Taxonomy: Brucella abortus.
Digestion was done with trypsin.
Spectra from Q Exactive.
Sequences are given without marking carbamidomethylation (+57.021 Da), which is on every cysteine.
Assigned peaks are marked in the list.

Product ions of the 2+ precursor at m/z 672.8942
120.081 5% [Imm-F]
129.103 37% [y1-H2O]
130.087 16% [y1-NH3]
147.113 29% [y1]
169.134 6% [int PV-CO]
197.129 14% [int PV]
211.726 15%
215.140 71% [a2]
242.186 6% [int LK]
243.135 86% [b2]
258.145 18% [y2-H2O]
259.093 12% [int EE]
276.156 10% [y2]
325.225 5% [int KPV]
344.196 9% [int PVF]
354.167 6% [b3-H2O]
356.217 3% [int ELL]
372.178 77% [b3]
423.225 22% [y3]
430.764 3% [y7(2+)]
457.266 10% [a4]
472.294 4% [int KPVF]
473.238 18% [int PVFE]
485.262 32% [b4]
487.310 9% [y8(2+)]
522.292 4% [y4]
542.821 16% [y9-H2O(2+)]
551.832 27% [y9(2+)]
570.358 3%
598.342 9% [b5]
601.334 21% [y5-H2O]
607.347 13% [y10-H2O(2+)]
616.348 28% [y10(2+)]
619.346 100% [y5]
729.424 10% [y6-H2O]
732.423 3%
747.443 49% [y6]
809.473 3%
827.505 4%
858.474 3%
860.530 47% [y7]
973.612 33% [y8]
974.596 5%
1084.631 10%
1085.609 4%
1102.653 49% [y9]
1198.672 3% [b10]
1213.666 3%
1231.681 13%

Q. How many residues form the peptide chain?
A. Residue count: 11.

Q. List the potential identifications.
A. IEELLKPVFEK (firm, 99%)